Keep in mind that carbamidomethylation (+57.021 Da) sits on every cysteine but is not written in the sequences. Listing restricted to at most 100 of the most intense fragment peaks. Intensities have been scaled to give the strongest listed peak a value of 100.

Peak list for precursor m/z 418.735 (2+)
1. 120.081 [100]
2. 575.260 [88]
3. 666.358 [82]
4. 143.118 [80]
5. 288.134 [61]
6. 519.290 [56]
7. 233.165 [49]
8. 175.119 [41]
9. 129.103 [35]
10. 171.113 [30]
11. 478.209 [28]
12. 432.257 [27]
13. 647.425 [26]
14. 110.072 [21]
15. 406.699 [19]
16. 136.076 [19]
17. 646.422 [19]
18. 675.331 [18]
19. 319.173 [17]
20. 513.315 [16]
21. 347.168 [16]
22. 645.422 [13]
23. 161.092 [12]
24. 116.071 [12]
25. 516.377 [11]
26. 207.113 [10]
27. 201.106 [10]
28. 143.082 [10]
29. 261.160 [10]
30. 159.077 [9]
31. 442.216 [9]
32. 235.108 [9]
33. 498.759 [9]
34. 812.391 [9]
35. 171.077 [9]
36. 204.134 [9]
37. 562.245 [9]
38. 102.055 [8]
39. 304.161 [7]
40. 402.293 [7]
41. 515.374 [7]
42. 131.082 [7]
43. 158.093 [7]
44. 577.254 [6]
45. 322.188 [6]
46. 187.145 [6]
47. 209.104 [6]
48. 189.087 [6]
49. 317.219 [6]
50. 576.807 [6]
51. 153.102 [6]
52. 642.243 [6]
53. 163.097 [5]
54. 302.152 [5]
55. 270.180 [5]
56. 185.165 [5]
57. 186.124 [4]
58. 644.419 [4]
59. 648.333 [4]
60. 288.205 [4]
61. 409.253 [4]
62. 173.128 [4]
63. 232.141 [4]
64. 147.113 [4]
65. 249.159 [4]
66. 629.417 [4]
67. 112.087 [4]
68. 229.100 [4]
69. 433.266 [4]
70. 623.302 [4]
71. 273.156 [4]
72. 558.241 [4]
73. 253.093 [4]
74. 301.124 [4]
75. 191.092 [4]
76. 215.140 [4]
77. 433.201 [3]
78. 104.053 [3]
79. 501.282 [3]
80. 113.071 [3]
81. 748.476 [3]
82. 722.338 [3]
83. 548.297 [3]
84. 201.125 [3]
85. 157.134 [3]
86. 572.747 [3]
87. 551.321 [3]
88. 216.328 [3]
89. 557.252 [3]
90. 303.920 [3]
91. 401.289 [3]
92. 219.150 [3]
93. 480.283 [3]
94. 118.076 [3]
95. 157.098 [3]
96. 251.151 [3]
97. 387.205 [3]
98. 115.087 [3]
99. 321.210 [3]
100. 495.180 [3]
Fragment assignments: 175.119: y1, 232.141: y2, 319.173: y3, 432.257: y4, 519.290: y5, 666.358: y6, 171.113: b2, 158.093: y1-NH3, 501.282: y5-H2O, 153.102: b2-H2O, 387.205: b4-H2O, 143.118: a2, 112.087: imm R-NH3, 120.081: imm F
Match: AVFSISGR, 0.99
PTMs: none; Monoisotopic mass: 835.4552 Da; Cleavages seen: 6 of 7; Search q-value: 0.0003; Organism: Mus musculus; Neutral mass: 835.455 Da

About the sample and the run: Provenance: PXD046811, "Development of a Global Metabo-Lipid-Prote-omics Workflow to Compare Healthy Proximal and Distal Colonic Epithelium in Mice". The biological material was derived from Mus musculus. Sample conditions: genotype: wild type; health: healthy. For digestion, trypsin was used. Fragmentation by HCD; spectra measured on Q Exactive HF-X.